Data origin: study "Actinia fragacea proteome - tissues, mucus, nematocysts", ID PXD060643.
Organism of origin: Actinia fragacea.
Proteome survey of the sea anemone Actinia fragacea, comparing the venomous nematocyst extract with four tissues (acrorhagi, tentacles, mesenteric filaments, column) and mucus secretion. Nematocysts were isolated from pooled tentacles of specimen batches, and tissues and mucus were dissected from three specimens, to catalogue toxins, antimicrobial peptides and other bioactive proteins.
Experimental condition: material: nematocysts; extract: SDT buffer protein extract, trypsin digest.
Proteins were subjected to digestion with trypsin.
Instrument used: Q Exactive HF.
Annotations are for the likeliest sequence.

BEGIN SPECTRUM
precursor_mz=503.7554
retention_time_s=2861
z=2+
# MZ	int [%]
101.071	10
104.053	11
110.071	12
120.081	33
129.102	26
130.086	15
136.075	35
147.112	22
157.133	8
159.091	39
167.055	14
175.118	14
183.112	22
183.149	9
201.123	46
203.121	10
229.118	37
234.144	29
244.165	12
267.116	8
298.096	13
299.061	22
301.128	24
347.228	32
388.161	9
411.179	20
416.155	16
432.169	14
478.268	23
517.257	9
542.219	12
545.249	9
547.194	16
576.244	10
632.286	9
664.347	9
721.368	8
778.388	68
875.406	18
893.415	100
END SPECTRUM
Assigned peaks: y1 +K = 147.112 | y2 +S = 234.144 | y3 +L = 347.228 | y4 +M = 478.268 | y5 +W = 664.347 | y6 +G = 721.368 | y7 +G = 778.388 | y8 +D = 893.415 | b2 +ID = 229.118 | y1-H2O = 129.102 | y1-NH3 = 130.086 | y8-H2O = 875.406 | a2 = 201.123 | int. GGW = 301.128 | int. DGGW = 416.155 | int. GGWM = 432.169 | imm. M = 104.053 | imm. W = 159.091
Candidate sequences:
1. IDGGWMLSK (confidence 0.99)
Mods: none; Chemical formula: C45H71N11O13S; Mass error: +0.9 ppm; Explained intensity: 63%; Backbone bonds with an ion: 8 of 8; Observed mass: 1005.496 Da; Order not shown by the fragments: none